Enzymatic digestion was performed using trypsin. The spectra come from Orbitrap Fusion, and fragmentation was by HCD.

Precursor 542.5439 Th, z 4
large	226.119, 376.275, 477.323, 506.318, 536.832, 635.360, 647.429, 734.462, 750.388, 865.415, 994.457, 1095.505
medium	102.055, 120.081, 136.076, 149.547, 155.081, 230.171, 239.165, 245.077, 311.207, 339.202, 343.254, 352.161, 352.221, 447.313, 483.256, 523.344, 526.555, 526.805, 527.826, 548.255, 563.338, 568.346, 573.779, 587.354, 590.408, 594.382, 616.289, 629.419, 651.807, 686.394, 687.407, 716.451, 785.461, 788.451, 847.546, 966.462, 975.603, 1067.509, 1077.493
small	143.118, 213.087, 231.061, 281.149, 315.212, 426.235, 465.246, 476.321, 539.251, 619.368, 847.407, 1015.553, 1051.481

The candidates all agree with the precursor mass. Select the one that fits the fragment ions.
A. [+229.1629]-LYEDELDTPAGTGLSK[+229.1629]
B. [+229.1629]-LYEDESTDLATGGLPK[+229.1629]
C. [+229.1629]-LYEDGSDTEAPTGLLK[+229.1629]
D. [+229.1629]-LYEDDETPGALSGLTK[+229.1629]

D, i.e. [+229.1629]-LYEDDETPGALSGLTK[+229.1629]. Number of matched b and y ions: 6 for A, 7 for B, 5 for C and 17 for D.

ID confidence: 99%
Assignments:
ion	m/z
y2	477.32
y1	376.28
b5	865.42
b6	994.46
y5	734.46
internal-PGA	226.12
b4	750.39
b7	1095.51
y4	647.43
b2	506.32
y9++	536.83
b3	635.36
imm E	102.06
internal-PG	155.08
b1	343.25
y5-H2O	716.45
imm Y	136.08
b7-H2O	1077.49
cleaved tag	230.17
y3	590.41
y2++	239.17
a6	966.46
y6	847.55
y9-H2O++	527.83
internal-PGAL	339.20
internal-ED	245.08
y4-H2O	629.42
internal-PGALSG	483.26
y10++	587.35
a7	1067.51
y8	975.60
internal-DD	231.06
b5-H2O	847.41
y4-H2O++	315.21
internal-PGALS	426.24